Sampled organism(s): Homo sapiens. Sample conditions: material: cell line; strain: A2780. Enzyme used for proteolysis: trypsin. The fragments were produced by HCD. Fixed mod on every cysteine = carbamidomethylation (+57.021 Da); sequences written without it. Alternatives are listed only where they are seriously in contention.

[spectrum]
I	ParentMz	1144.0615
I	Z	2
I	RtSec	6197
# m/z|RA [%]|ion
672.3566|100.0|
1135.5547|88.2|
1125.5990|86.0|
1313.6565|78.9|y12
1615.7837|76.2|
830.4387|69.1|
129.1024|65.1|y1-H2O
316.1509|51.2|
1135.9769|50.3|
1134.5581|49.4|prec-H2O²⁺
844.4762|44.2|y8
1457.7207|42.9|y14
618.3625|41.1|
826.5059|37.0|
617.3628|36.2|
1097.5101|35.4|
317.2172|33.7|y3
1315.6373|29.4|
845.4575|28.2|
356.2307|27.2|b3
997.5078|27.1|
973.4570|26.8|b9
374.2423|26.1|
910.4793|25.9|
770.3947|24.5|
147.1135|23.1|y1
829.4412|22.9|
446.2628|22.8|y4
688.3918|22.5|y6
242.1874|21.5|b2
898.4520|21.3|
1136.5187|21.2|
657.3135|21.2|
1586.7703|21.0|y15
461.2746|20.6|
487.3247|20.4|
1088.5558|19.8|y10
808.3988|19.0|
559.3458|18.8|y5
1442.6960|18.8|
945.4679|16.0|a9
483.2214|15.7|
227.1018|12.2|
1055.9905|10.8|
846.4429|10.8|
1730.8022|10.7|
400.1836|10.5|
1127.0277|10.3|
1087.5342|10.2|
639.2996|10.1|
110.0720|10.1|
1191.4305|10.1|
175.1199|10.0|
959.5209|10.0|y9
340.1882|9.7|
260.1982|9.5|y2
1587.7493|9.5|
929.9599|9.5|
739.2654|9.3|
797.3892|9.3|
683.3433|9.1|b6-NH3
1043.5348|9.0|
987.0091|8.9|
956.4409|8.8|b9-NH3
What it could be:
- IKNENTEGSPQEDGVELEGLK as its M+1 isotope	highly likely, 90%
Mods: none; Chemical formula: C95H156N26O39; Theoretical neutral mass: 2285.1023 Da; From protein: DNA topoisomerase 2-alpha (TOP2A, P11388); Protein's organism: Homo sapiens; Measured neutral mass: 2286.108 Da (M+1 peak); Stretches of unproven order: I1-K2, E4-T6, G8-S9, P10-Q11, G14-V15